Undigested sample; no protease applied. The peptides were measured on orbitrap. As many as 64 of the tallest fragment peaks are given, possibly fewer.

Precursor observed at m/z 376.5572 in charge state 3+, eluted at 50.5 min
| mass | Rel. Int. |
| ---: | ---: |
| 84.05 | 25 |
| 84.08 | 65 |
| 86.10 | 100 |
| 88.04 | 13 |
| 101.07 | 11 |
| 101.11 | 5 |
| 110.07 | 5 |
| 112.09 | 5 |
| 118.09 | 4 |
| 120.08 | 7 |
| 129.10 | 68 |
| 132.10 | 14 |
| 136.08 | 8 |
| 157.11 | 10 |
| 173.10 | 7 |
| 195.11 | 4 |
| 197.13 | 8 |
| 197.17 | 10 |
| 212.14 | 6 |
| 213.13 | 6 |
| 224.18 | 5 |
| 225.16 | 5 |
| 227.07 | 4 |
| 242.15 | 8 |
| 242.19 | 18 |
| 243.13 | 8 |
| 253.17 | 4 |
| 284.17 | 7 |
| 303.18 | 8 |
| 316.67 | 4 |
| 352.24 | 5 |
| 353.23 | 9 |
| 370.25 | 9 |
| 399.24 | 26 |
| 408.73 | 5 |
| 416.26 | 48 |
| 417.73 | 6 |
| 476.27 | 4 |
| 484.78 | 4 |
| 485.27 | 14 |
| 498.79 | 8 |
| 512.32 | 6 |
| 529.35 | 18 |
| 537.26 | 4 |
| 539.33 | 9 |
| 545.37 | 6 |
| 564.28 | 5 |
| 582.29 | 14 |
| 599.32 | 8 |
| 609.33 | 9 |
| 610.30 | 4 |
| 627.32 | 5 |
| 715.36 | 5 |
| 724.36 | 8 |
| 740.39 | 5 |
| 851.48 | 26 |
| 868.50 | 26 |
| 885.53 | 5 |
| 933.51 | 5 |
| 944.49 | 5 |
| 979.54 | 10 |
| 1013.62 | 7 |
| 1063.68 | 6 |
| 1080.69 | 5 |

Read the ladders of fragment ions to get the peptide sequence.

Charge 3+ and m/z 376.5572 put the neutral mass of the precursor at 1126.650 Da.

For the y series, read from the C-terminus and start from water plus a proton (19.018):
y1 132.10: +113.08 = L/I
y3 416.26: +284.16 = possibly Q + R
y4 529.35: +113.09 = L/I
End of the y ladder to MH+: 598.31 = an unread stretch

b series, read from the N-terminus, starting from a proton (1.007):
b2 242.19: +241.18 = possibly K + L/I
b3 370.25: +128.06 = Q
b4 485.27: +115.02 = D
b5 599.32: +114.05 = N
b7 868.50: +269.18 = possibly L/I + R
The whole peptide (MH+ - H2O) lies 241.15 above the last b ion, matching possibly L/I + Q

Given the precursor mass, the b ion at 868.50 and the y ion at 416.26 break bonds that are 156.10 apart: R
Given the precursor mass, the b ion at 868.50 and the y ion at 132.10 break bonds that are 128.06 apart: Q

Together the steps give {241.18}QDNLRQL, with each open stretch written as its mass. Each L may be isoleucine.

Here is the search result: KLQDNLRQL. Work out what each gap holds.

KL weighs 241.179, for the gap of 241.18.
Calculated mass 1126.646 Da; observed 1126.650 Da.

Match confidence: 0.99
Peaks accounted for: Q-NH3 immonium = 84.05; K-NH3 immonium = 84.08; L/I immonium = 86.10; D immonium = 88.04; Q immonium = 101.07; a1 = 101.11; R-NH3 immonium = 112.09; y1 = 132.10; b2-H2O = 224.18; b2-NH3 = 225.16; y2-H2O = 242.15; b2 = 242.19; y2-NH3 = 243.13; b3-H2O = 352.24; b3 = 370.25; y3-NH3 = 399.24; y3 = 416.26; b4 = 485.27; y4-NH3 = 512.32; y4 = 529.35; b5-NH3 = 582.29; b5 = 599.32; b7-NH3 = 851.48; b7 = 868.50; b8-NH3 = 979.54